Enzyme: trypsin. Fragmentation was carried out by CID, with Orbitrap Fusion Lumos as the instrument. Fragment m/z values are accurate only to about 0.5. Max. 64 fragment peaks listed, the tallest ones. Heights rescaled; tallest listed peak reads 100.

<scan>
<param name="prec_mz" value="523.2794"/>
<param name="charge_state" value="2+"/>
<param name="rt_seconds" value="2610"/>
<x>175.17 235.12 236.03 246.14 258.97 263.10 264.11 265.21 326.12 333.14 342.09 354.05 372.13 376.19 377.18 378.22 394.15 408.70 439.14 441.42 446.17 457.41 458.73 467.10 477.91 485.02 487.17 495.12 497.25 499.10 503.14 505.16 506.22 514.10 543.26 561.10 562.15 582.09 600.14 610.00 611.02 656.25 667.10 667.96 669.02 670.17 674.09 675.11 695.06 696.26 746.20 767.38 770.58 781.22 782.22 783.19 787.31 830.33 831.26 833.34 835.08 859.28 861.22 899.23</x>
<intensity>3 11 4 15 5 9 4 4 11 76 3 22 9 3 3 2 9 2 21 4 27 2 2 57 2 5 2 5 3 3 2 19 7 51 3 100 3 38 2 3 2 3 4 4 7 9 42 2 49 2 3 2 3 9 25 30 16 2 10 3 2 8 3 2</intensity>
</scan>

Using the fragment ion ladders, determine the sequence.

Converting the precursor at m/z 523.2794 (2+) to neutral mass gives 1044.544 Da.

y ions, from the C-terminus, starting at water plus a proton (19.018):
y1 175.17: +156.15 = R
y2 246.14: +70.97 = A
y3 333.14: +87.00 = S
y4 446.17: +113.03 = L/I
y5 561.10: +114.93 = D
y6 674.09: +112.99 = L/I
y7 787.31: +113.22 = L/I
Step from the last y ion to MH+: 258.24 = perhaps E + E

The b ions, taken from the N-terminus, build up from a proton (1.007):
b2 258.97: +257.96 = perhaps E + E
b3 372.13: +113.16 = L/I
b? 600.14: +228.01 = a gap that this step does not resolve

Putting the steps together: <gap 257.96>LLDLSAR. This is not a full sequence. Each L may be isoleucine.

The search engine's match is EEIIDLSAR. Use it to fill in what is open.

- EE: calculated 258.085, observed 257.96
Calculated mass 1044.545 Da; observed 1044.544 Da.

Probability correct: 99%
Explained peaks: y1 at 175.17 | y2 at 246.14 | y3 at 333.14 | y4 at 446.17 | y5 at 561.10 | y6 at 674.09 | y7 at 787.31 | y7²⁺ at 394.15 | b2 at 258.97 | b3 at 372.13 | b5 at 600.14 | y5-H2O at 543.26 | y6-H2O at 656.25 | b3-H2O at 354.05 | b4-H2O at 467.10 | b5-H2O at 582.09 | b7-H2O at 782.22 | prec-H2O²⁺ at 514.10 | y5 M+1 at 562.15 | y6 M+1 at 675.11